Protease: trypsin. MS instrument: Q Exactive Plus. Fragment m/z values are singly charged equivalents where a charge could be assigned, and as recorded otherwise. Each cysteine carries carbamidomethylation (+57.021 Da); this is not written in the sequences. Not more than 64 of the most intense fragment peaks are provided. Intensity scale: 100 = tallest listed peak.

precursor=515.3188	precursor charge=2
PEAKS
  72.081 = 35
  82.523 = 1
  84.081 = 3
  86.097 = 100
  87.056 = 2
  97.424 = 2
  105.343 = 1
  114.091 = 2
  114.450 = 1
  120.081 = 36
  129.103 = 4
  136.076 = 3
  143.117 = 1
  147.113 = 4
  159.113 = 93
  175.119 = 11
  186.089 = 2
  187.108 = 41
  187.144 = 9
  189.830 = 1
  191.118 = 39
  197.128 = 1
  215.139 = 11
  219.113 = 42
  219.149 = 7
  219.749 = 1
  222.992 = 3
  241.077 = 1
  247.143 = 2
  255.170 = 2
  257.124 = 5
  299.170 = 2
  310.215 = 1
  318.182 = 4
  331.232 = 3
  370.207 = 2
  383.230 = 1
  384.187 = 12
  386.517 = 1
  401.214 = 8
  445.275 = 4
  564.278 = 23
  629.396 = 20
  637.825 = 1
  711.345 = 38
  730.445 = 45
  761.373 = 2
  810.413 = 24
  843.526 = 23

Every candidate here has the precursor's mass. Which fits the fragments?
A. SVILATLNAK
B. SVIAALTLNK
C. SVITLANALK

Answer: C (SVITLANALK). Matched b and y ions: 5 for A, 4 for B and 7 for C.

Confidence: confident
Peak labels: 147.113: y1 | 331.232: y3 | 445.275: y4 | 629.396: y6 | 730.445: y7 | 843.526: y8 | 187.108: b2 | 129.103: y1-H2O | 383.230: b4-H2O | 159.113: a2 | 186.089: internal-AN | 187.144: internal-IT-CO | 197.128: internal-IT-H2O | 215.139: internal-IT | 257.124: internal-ANA | 299.170: internal-LAN | 370.207: internal-LANA | 72.081: immonium V | 84.081: immonium K-NH3 | 86.097: immonium L/I | 87.056: immonium N